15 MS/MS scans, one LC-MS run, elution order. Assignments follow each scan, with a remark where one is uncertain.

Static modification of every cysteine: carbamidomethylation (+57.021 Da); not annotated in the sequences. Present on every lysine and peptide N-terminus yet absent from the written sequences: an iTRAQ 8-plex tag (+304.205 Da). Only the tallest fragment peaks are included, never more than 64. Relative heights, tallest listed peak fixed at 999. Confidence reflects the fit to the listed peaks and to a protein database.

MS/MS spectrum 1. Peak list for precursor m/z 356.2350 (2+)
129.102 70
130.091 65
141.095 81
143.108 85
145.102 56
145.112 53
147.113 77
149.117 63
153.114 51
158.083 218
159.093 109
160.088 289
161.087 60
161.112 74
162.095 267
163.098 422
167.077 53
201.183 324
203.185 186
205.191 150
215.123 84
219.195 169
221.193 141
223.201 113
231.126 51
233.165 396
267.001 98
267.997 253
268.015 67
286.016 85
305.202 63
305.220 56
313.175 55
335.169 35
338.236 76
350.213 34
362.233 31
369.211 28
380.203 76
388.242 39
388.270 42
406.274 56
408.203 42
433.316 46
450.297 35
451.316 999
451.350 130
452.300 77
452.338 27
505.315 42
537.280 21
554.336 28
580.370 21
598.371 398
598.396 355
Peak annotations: none made
Sequence: none found

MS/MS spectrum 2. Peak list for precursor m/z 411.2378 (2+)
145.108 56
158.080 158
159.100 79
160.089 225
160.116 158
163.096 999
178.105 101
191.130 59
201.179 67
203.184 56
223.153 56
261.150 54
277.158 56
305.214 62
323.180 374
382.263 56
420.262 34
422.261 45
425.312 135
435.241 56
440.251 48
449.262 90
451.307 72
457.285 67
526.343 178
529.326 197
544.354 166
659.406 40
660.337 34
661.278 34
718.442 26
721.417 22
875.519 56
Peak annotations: none made
Sequence: no confident match

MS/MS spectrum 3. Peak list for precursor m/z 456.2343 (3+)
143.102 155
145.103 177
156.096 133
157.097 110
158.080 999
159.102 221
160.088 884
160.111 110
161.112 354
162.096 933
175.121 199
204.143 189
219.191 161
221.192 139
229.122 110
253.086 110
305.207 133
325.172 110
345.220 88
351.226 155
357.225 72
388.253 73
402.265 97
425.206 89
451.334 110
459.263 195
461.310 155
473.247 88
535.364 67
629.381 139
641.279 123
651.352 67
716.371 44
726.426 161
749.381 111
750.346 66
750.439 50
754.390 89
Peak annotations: none made
Sequence: not identified

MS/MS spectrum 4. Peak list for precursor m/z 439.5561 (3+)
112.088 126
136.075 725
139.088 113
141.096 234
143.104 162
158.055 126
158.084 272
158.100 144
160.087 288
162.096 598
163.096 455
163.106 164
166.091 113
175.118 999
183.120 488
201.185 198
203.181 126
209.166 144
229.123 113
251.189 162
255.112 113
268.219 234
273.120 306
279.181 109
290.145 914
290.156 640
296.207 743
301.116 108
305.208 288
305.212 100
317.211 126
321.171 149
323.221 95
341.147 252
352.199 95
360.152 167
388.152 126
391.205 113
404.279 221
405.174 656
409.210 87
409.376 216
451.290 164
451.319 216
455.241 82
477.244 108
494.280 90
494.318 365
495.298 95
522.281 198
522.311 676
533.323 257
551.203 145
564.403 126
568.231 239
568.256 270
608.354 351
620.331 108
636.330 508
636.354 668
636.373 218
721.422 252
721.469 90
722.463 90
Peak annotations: none made
Sequence: no peptide assigned

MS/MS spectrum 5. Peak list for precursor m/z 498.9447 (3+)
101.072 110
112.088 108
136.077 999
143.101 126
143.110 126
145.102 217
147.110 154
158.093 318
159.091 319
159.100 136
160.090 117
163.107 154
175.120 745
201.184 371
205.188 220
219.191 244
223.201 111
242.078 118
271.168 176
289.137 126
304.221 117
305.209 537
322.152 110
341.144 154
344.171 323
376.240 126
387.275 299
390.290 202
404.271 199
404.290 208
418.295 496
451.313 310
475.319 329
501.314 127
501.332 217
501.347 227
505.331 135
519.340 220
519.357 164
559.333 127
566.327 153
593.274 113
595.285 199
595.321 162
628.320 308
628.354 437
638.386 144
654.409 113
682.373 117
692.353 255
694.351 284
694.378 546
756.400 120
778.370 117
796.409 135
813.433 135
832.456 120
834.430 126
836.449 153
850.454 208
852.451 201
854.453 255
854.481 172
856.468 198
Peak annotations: none made
Sequence: not identified

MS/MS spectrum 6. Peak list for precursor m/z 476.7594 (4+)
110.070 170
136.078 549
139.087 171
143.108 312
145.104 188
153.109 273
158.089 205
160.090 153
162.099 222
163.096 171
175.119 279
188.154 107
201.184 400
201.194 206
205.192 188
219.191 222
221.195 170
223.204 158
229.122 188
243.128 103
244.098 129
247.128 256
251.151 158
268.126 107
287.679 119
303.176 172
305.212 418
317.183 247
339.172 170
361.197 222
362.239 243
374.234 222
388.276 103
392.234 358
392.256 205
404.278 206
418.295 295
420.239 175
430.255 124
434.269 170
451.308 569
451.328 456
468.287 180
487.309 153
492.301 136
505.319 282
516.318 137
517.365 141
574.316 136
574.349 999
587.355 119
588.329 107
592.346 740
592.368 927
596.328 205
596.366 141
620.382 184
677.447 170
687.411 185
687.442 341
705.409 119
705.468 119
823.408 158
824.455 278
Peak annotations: none made
Sequence: unidentified

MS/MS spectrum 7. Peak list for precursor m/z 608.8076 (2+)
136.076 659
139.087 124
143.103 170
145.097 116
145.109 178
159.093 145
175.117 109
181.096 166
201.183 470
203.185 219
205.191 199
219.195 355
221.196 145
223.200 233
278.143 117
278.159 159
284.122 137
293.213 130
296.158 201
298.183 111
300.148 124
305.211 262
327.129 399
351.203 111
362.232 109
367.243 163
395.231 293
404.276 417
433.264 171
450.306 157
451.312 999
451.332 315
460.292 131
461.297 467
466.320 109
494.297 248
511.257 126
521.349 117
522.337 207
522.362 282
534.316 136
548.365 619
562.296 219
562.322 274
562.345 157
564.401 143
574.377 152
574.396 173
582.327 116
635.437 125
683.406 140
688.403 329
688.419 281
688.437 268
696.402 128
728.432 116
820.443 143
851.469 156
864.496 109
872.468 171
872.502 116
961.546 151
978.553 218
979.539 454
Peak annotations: none made
Sequence: unidentified

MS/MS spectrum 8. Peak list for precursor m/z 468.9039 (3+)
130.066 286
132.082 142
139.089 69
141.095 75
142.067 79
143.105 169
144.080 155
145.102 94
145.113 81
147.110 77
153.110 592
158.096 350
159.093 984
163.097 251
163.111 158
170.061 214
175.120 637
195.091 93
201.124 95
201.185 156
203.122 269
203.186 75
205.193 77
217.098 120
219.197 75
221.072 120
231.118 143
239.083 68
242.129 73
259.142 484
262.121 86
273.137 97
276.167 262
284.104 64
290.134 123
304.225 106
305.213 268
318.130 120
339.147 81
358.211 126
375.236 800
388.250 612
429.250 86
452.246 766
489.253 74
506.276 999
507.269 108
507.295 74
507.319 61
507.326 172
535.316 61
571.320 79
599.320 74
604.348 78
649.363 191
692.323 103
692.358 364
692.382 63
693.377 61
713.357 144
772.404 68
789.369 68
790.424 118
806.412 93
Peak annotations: y1 +R 175.120 | y2 +T 276.167 | y3 +V 375.236 | y4 +M 506.276 | y5 +W 692.358 | y6 +N 806.412 | b1 +M[+15.9949] 452.246 | b2 +F 599.320 | b3 +N 713.357 | y2-NH3 259.142 | y3-NH3 358.211 | y4-NH3 489.253 | y6-NH3 789.369 | b2-CH4SO 535.316 | b3-CH4SO 649.363 | a2 571.320 | int(VT) 201.124 | int(MV-CO) 203.122 | int(MV) 231.118 | int(FN) 262.121 | int(WM-CO) 290.134 | int(WM) 318.130 | imm. W 159.093 | cleaved tag 305.213
Sequence: M[+15.9949]FNWMVTR (99%)
Modified residues: oxidation on M1
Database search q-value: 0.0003

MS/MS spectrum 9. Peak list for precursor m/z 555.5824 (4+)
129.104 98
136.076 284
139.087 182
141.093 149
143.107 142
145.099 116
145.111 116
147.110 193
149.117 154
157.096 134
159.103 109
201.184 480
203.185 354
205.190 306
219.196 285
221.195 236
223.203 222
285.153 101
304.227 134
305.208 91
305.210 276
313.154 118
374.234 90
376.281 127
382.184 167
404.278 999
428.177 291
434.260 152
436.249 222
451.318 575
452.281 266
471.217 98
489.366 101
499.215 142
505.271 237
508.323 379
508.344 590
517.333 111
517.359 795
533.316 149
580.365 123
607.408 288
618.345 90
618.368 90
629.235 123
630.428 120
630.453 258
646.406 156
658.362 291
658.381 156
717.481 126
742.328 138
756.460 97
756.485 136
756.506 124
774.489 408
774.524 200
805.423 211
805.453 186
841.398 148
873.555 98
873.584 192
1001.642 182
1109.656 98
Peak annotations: none made
Sequence: unassigned

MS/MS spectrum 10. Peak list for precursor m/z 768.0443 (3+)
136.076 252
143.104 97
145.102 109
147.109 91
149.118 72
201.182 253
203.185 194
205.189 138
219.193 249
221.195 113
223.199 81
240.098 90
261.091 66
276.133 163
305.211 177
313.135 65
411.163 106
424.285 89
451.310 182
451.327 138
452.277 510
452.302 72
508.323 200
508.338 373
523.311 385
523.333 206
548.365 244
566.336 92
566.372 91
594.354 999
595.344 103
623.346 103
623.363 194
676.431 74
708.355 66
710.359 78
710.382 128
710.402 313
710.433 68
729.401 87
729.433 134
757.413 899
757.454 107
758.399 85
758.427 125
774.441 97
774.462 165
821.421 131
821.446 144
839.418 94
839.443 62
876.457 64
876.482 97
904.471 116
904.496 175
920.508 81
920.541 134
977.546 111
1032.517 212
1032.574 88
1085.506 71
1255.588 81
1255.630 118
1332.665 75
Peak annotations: y1 +K 451.310 | y2 +G 508.338 | b1 +F 452.277 | b2 +A 523.311 | b3 +A 594.354 | b4 +Y 757.413 | b5 +F 904.496 | b9 1332.665 | y5-NH3 821.421 | a1 424.285 | a3 566.372 | a5 876.482 | imm. Y 136.076 | cleaved tag 305.211
Sequence: FAAYFQQGDMESNGK selected as M+1 (80%)

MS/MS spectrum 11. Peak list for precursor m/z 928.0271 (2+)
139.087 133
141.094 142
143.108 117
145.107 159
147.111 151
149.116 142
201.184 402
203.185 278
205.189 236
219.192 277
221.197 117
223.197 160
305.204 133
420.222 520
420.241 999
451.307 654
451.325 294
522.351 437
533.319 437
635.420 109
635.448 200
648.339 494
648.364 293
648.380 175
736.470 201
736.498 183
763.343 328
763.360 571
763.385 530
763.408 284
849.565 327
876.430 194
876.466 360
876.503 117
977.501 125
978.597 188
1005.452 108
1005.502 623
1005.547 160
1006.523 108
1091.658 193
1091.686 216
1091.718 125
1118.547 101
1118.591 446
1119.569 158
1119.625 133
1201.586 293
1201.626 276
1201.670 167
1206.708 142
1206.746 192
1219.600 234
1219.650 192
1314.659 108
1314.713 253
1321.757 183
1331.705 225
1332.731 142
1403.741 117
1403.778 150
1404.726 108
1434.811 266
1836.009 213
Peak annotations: none made
Sequence: none found

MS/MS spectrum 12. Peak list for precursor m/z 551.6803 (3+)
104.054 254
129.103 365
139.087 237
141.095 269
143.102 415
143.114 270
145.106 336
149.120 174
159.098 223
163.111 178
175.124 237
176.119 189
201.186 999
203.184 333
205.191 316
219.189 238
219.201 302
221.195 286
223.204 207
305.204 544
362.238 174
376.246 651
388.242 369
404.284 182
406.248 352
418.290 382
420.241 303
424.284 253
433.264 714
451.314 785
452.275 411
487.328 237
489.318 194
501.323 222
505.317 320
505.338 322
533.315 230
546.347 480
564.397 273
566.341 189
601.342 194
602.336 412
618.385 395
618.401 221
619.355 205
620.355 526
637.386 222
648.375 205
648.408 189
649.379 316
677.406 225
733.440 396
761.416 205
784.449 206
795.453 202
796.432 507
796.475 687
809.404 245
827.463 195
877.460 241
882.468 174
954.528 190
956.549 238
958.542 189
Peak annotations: none made
Sequence: no reliable match

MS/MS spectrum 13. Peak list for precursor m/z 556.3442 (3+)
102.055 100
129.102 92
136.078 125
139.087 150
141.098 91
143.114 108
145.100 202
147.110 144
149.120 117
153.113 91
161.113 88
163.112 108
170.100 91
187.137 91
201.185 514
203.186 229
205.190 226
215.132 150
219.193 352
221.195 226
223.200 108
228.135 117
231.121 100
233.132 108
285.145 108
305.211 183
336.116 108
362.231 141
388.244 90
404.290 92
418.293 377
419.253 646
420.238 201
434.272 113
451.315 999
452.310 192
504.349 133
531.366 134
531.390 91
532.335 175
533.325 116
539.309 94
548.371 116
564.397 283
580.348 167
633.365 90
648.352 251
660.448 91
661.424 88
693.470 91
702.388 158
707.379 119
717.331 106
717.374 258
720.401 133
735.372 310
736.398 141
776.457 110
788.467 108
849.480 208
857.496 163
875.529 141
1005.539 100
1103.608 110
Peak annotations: none made
Sequence: unassigned

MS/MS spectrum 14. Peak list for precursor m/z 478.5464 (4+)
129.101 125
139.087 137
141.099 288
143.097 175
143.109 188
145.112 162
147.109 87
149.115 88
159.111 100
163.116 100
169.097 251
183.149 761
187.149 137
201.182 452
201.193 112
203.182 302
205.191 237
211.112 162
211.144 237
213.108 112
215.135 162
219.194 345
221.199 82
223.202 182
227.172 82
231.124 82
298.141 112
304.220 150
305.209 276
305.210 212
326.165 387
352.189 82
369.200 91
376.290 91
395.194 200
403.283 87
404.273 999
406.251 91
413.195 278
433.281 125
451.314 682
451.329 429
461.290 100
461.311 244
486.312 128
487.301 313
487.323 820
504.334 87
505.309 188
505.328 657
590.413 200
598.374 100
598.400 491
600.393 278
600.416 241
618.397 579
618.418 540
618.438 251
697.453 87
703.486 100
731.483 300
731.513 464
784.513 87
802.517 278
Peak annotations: none made
Sequence: unidentified

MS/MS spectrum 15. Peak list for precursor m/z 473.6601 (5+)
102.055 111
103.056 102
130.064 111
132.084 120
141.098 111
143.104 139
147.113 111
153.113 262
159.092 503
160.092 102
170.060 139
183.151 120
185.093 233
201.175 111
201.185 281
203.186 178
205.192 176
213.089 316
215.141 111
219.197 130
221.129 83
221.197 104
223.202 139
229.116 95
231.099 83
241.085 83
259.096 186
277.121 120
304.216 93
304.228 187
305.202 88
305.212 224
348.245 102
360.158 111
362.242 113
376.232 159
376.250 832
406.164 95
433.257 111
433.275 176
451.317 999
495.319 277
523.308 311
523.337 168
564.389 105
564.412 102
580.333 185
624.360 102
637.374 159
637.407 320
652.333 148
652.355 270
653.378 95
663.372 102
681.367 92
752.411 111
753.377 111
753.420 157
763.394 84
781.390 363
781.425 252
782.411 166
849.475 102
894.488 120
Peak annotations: y1 +K 451.317 | y2 +L 564.412 | b2 +GA 433.275 | b3 +F 580.333 | y8-NH3²⁺ 624.360 | b4-H2O 663.372 | cleaved tag 305.212
Sequence: GAFTFQGSMIDMPLLK (65%)

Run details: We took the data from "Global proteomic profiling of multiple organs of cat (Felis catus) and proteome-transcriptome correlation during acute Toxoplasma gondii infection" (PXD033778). Sample origin: Felis catus. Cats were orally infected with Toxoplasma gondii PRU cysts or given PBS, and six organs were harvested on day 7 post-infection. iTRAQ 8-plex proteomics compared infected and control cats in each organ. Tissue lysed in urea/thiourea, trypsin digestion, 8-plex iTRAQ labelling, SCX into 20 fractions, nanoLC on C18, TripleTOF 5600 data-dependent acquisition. Recorded for this sample: time: 7 days post-infection. The protease used was trypsin. Mass spectrometer used: TripleTOF 5600.